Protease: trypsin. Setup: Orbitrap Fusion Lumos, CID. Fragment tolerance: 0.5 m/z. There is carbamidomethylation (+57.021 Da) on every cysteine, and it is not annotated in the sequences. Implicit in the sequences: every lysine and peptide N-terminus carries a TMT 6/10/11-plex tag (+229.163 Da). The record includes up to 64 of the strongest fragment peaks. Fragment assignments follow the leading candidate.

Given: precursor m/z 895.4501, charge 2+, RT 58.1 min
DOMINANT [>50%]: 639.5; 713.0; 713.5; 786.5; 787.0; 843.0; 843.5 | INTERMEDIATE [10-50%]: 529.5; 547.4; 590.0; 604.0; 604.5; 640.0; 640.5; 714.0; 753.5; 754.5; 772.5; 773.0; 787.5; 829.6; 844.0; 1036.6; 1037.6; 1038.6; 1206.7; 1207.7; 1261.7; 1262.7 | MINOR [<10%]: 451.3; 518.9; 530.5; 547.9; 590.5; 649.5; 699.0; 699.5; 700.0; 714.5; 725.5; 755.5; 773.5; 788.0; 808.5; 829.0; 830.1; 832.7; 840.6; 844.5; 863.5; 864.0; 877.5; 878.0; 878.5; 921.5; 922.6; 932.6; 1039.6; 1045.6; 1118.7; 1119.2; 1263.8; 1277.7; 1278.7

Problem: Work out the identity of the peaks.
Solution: 754.5 is y(7), 1037.6 is y(10), 1261.7 is y(12), 529.5 is b(3), 753.5 is b(5), 921.5 is b(7), 1036.6 is b(8), 547.4 is b(9)++, 1206.7 is b(10), 604.0 is b(10)++, 1277.7 is b(11), 639.5 is b(11)++, 713.0 is b(12)++, 786.5 is b(13)++, 843.0 is b(14)++, 725.5 is a(5), 530.5 is b(3) M+1, 755.5 is y(7) M+1, 1038.6 is y(10) M+1, 1207.7 is b(10) M+1, 1262.7 is y(12) M+1, 1278.7 is b(11) M+1

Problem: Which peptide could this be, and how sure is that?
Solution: SPDSHPADGIAFFIS (prob. 99%)

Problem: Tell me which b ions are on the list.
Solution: b3, b5, b7, b8, b9, b10, b11, b12, b13 and b14.

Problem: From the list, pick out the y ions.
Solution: y7, y10 and y12.

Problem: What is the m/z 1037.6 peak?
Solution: m/z: 1037.6 | Ion: y(10) | Description: the last 10 residues (PADGIAFFIS), charge 1+

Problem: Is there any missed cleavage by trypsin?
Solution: No.